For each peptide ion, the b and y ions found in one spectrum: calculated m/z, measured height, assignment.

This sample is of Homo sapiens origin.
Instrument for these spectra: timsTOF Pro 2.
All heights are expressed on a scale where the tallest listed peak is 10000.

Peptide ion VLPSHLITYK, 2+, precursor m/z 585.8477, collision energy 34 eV
310.176|7124 <y2>; 411.224|5342 <y3>; 524.308|7876 <y4>; 534.303|10000 <b5>; 637.392|7124 <y5>
647.388|3081 <b6>; 760.472|4246 <b7>; 774.451|4041 <y6>; 861.483|4041 <y7>; 861.519|6509 <b8>
958.536|7397 <y8>

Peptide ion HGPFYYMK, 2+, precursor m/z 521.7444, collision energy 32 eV
439.209|6294 <b4>; 602.272|2715 <b5>; 604.280|3518 <y4>; 765.336|8457 <b6>; 848.401|2346 <y6>
896.376|2593 <b7>; 905.423|10000 <y7>

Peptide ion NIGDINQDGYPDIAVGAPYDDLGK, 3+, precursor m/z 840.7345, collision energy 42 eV
400.183|8882 <b4>; 404.198|5693 <y7++>; 513.267|2446 <b5>; 627.310|2925 <b6>; 710.336|2766 <y6>
715.862|3618 <y14++>; 755.368|2874 <b7>; 807.388|7715 <y7>; 870.395|4841 <b8>; 878.425|3191 <y8>
927.417|2607 <b9>; 935.447|10000 <y9>; 1004.468|6118 <y19++>; 1034.515|4893 <y10>; 1090.480|2979 <b10>
1105.552|2181 <y11>; 1203.577|479 <y23++>; 1302.560|1755 <b12>; 1333.663|2500 <y13>; 1415.644|1862 <b13>
1430.716|2607 <y14>

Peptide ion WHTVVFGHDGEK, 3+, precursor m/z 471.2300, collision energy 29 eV
262.634|346 <b4++>; 293.135|4038 <y5++>; 324.146|5845 <b2>; 333.177|8384 <y3>; 395.180|5117 <y7++>
425.193|2615 <b3>; 448.204|2654 <y4>; 524.262|3115 <b4>; 544.772|4578 <y10++>; 585.263|3501 <y5>
613.302|3923 <y11++>; 623.330|2461 <b5>; 642.284|10000 <y6>; 789.353|2769 <y7>; 827.420|846 <b7>
888.421|3384 <y8>; 1088.537|1654 <y10>

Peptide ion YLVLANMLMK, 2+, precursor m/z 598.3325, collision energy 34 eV
277.155|3652 <b2>; 278.153|5176 <y2>; 376.223|7271 <b3>; 391.237|2305 <y3>; 489.307|2517 <b4>
522.278|1986 <y4>; 636.321|2198 <y5>; 707.358|6948 <y6>; 805.428|355 <b7>; 820.442|10000 <y7>
919.510|9043 <y8>; 1032.594|1631 <y9>

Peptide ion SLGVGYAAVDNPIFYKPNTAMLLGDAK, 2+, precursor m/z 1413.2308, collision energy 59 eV
577.298|1594 <b6>; 747.407|3479 <y7>; 818.441|9565 <b9>; 933.468|3333 <b10>; 1033.535|5220 <y10>
1130.587|1449 <y11>; 1404.716|10000 <b14>

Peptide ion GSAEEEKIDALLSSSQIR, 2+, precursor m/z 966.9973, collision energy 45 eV
590.326|8091 <y5>; 677.358|7754 <y6>; 790.442|9551 <y7>; 844.405|10000 <b8>; 903.526|9438 <y8>
974.563|7417 <y9>; 1202.674|6743 <y11>; 1256.637|5957 <b12>

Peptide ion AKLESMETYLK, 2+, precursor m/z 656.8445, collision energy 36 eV
313.223|6992 <b3>; 423.260|5464 <y3>; 442.266|2361 <b4>; 524.308|2825 <y4>; 529.298|4536 <b5>
653.350|2686 <y5>; 784.391|10000 <y6>; 789.381|2871 <b7>; 871.423|3472 <y7>; 890.429|4167 <b8>
1000.466|3286 <y8>; 1053.492|3103 <b9>; 1113.550|2639 <y9>; 1166.576|1065 <b10>

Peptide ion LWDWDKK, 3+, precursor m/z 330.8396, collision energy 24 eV
275.208|7183 <y2>; 346.174|10000 <y5++>; 390.235|6479 <y3>; 415.198|4788 <b3>; 576.314|5493 <y4>
691.341|8804 <y5>

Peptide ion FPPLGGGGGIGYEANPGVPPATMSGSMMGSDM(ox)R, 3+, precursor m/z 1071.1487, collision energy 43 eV
455.265|6753 <b4>; 581.235|7437 <y5>; 786.320|10000 <y15++>; 853.457|4871 <b10>; 912.891|6582 <y18++>
930.348|5981 <y8>; 969.912|7690 <y19++>; 1073.542|7520 <b12>; 1236.537|4187 <y24++>; 1273.621|5728 <b14>
1387.664|3674 <b15>; 1571.632|3503 <y15>; 1640.807|2649 <b18>

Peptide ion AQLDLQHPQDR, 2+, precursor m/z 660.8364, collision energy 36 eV
200.103|4241 <b2>; 313.187|10000 <b3>; 418.204|3679 <y3>; 515.257|6880 <y4>; 1008.486|2959 <y8>
1121.570|2720 <y9>

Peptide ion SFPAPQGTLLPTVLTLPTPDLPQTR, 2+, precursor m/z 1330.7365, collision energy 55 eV
403.198|5933 <b4>; 614.362|5000 <y5>; 685.330|5337 <b7>; 899.462|4067 <b9>; 1012.546|10000 <b10>
1024.542|3560 <y9>; 1648.927|2966 <y15>

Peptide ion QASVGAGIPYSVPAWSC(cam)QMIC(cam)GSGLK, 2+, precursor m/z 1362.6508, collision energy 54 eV
386.203|6870 <b4>; 461.272|4014 <y5>; 514.262|5918 <b6>; 571.283|4558 <b7>; 621.302|4285 <y6>
684.367|10000 <b8>; 865.427|612 <y8>; 993.486|3743 <y9>; 1031.516|1224 <b11>; 1130.584|2925 <b12>
1426.628|3809 <y12>; 1594.717|748 <y14>